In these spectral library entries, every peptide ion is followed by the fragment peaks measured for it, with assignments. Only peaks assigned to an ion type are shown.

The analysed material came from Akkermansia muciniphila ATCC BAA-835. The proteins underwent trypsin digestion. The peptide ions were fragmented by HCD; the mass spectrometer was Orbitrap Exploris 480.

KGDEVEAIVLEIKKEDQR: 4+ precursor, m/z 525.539
102.055 20 immonium E
157.134 6 internal AI-28
175.120 4 y1
185.129 4 internal AI
185.164 18 internal IV-28
213.160 11 internal IV
215.140 3 internal LE-28
242.186 6 internal IK
243.134 10 internal LE
284.197 3 internal AIV
301.150 3 b3
303.177 71 y2
329.655 3 b6^2
342.203 9 internal VLE
365.177 3 b7^2
386.889 7 y9^3
402.223 10 y6^2
412.183 5 b4-18
418.205 5 y3
419.911 11 y10^3
430.194 19 b4
455.287 5 internal IVLE
458.765 22 y7^2
501.267 8 a5
511.251 5 b5-18
514.279 18 y8-18^2
523.285 32 y8^2
529.261 35 b5
547.246 10 y4
579.827 100 y9^2
620.854 3 y10-17^2
629.361 97 y10^2
640.293 4 b6-18
658.304 40 b6
675.342 28 y5
685.903 26 y11^2
701.348 3 a7
721.420 29 y12^2
729.340 72 b7
776.935 4 y13-18^2
785.943 8 y13^2
803.437 22 y6
824.414 4 b8-18
842.423 32 b8
916.513 11 y7
941.497 9 b9
1045.567 10 y8
Conf.: 99%

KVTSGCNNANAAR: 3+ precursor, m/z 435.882
143.082 3 internal AA
158.092 10 y1-17
161.094 2 internal TS-28
175.119 28 y1
186.088 5 internal NA
189.088 3 internal TS
210.160 3 b2-18
228.169 2 b2
229.094 3 internal NN
229.130 6 y2-17
246.156 16 y2
317.193 36 y3
329.219 8 b3
394.174 7 b8-17^2
398.243 6 b4-18
402.688 6 b8^2
414.208 17 y4-17
416.249 3 b4
430.204 3 prec-17^3
431.236 100 y4
445.278 3 a5
455.260 3 b5-18
473.270 14 b5
485.246 3 y5-17
502.273 31 y5
576.281 14 b6
599.286 10 y6-17
616.316 8 y6
673.295 6 b7-17
690.322 27 b7
787.338 12 b8-17
804.365 21 b8
Conf.: 99%

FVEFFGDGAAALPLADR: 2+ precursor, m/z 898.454
120.081 41 immonium F
175.119 23 y1
219.149 51 a2
247.144 46 b2
249.124 9 internal EF-28
267.151 7 internal FF-28
277.118 11 internal EF
295.143 9 internal FF
320.124 9 internal FGD
361.183 7 y3
376.187 58 b3
424.186 6 internal EFF
523.255 18 b4
554.295 7 y5-17
571.321 81 y5
684.406 27 y6
755.442 34 y7
826.480 45 y8
889.456 7 prec-18^2
889.946 11 prec-17^2
954.537 49 y10
1069.563 22 y11
1126.586 100 y12
1273.654 50 y13
1420.732 19 y14
1549.763 9 y15
Conf.: 99%